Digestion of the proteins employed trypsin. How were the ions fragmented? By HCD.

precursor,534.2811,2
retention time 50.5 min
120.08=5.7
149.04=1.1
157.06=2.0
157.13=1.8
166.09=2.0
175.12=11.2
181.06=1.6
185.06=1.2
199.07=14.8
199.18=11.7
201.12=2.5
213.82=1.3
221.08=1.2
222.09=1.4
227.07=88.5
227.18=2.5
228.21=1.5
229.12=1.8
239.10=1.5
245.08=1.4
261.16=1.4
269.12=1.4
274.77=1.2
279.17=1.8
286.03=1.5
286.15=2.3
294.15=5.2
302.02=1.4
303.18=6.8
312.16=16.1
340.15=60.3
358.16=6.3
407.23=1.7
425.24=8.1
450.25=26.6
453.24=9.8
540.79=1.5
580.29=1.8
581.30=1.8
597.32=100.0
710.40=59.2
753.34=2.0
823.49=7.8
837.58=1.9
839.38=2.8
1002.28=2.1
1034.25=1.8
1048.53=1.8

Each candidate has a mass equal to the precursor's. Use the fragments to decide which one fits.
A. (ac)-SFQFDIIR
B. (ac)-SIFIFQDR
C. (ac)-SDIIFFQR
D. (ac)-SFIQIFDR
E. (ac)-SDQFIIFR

(ac)-SDIIFFQR, candidate C. Matched b and y ions: 1 for A, 1 for B, 8 for C, 1 for D and 3 for E.

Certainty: 99%
Marked peaks: 597.32 -> y4, 227.07 -> b2-H2O, 340.15 -> b3-H2O, 710.40 -> y5, 450.25 -> y3, 199.18 -> internal II-CO, 175.12 -> y1, 453.24 -> b4-H2O, 823.49 -> y6, 303.18 -> y2, 358.16 -> b3, 120.08 -> imm F, 227.18 -> internal II, 201.12 -> internal DI-CO, 286.15 -> y2-NH3, 580.29 -> y4-NH3, 229.12 -> internal DI, 261.16 -> internal IF, 245.08 -> b2